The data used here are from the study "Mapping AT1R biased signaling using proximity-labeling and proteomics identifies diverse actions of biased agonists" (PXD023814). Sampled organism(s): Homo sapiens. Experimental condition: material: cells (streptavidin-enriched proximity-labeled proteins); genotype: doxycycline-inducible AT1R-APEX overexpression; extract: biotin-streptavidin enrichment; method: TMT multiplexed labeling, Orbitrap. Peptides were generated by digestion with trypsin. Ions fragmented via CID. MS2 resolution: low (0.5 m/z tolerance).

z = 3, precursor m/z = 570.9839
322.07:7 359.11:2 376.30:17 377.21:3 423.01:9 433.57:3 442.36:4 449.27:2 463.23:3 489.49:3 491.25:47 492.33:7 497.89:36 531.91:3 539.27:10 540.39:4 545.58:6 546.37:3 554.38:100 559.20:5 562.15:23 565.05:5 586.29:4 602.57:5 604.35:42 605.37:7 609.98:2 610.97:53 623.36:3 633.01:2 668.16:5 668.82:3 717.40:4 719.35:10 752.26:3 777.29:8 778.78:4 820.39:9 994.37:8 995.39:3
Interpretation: [+229.1629]-EETYNQLLDK[+229.1629]
P(correct): 99%
Lower-ranked matches: nothing close
Intensity explained: 77%
Backbone bonds with an ion: 7 of 9
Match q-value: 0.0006
Organism: Homo sapiens
Assigned peaks: y1 376.30, y2 491.25, y3 604.35, y4 717.40, y5^2 423.01, y7^2 562.15, b4 752.26, b6 994.37, b6^2 497.89, b7^2 554.38, b8^2 610.97, y3-H2O 586.29, y1 13C 377.21, y2 13C 492.33, y3 13C 605.37, b6 13C 995.39